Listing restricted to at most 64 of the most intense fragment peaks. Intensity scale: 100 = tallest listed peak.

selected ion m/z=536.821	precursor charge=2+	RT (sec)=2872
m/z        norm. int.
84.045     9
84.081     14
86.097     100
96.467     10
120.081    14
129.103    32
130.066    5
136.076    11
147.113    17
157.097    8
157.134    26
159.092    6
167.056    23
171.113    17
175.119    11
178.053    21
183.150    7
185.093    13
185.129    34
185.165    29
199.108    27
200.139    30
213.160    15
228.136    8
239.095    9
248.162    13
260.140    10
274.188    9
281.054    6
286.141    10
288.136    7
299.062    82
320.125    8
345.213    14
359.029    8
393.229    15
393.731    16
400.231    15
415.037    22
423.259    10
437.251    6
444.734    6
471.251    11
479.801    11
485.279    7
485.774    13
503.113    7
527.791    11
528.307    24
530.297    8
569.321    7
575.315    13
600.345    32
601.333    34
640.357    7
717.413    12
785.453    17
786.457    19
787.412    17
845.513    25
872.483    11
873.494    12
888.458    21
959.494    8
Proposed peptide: NLKDLQLTK
Assignment confidence: 98%
Modified residues: none | Observed mass: 1071.627 Da
Ions assigned:
* 84.045 = imm Q-NH3
* 84.081 = imm K-NH3
* 86.097 = imm L/I
* 129.103 = y1-H2O
* 147.113 = y1
* 200.139 = a2
* 228.136 = b2
* 248.162 = y2
* 423.259 = y7²⁺
* 471.251 = b4
* 479.801 = y8²⁺
* 528.307 = parent-NH3²⁺
* 717.413 = y6
* 845.513 = y7
Further peaks fit a co-eluting peptide: TPSPITAEVR (2+), giving y1 175.119, b2 199.108, y2 274.188, b3 286.141, y5 575.315, y7 785.453, y8 872.483

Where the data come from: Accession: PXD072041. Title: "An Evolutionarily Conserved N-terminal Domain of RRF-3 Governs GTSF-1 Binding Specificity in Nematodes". The study covers Caenorhabditis briggsae and Pristionchus pacificus. Conditions of this sample: material: whole animals (gravid adults); genotype: wild type; treatment: IgG control (rabbit IgG); time: adult; extract: immunoprecipitation. Digested with trypsin. Mass spectrometer: Q Exactive Plus. Fragmentation method: HCD.